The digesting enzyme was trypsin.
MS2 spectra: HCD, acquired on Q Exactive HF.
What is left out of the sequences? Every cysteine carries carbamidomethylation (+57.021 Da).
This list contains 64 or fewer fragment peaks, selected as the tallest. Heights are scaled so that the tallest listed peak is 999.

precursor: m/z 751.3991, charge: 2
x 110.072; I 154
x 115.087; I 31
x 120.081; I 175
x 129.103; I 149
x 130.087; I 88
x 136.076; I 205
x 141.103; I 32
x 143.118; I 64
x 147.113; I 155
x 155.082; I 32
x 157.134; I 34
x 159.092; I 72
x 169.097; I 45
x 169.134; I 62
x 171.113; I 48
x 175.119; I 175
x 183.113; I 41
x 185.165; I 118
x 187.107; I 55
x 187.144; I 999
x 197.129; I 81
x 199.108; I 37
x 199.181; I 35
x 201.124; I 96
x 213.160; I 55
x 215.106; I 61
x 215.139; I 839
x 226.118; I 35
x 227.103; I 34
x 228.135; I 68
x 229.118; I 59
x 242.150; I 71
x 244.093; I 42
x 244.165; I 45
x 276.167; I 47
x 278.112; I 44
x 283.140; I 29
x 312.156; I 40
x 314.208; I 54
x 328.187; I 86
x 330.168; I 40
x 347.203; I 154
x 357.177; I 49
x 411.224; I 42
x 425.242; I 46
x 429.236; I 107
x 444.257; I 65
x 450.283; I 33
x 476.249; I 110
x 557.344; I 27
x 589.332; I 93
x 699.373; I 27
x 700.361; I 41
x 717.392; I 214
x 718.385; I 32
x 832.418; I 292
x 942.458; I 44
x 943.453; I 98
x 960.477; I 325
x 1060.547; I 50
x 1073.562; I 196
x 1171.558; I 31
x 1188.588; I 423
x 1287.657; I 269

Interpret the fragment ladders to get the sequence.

The precursor is at m/z 751.3991, its charge is 2+, and its neutral mass is 1500.784 Da.

Reading from the C-terminal end, the y series starts at water plus a proton (19.018):
y1 175.119: +156.101 = R
y2 276.167: +101.048 = T
y3 347.203: +71.036 = A
y4 476.249: +129.046 = E
y5 589.332: +113.083 = L/I
y6 717.392: +128.060 = Q
y7 832.418: +115.026 = D
y8 960.477: +128.059 = Q
y9 1073.562: +113.085 = L/I
y10 1188.588: +115.026 = D
y11 1287.657: +99.069 = V
Remaining mass between the last y ion and MH+: 214.13 = a gap that fits L/I + T (order open)

b series | from N-terminus | start H+ (1.007):
b2 215.139: +214.132 = a gap that fits L/I + T (order open)
b3 314.208: +99.069 = V
b4 429.236: +115.028 = D

Together the steps give [214.132]VDLQDQLEATR, with each open stretch written as its mass. Read L as L or I.

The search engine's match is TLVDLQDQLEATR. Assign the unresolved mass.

214.132 Da is TL, whose residues add up to 214.132.
The peptide's calculated mass is 1500.778 Da.

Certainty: confident
Identified fragments:
ion	m/z
y1	175.12
y2	276.17
y3	347.20
y4	476.25
y5	589.33
y6	717.39
y7	832.42
y8	960.48
y9	1073.56
y10	1188.59
y11	1287.66
b2	215.14
b3	314.21
b4	429.24
y6-NH3	700.36
y8-H2O	942.46
y8-NH3	943.45
y10-NH3	1171.56
b2-H2O	197.13
b4-H2O	411.22
a2	187.14
internal-LV-CO	185.17
internal-DL-CO	201.12
internal-LV	213.16
internal-DL	229.12
internal-LQ	242.15
internal-QD	244.09
internal-LVD	328.19
internal-DLQ	357.18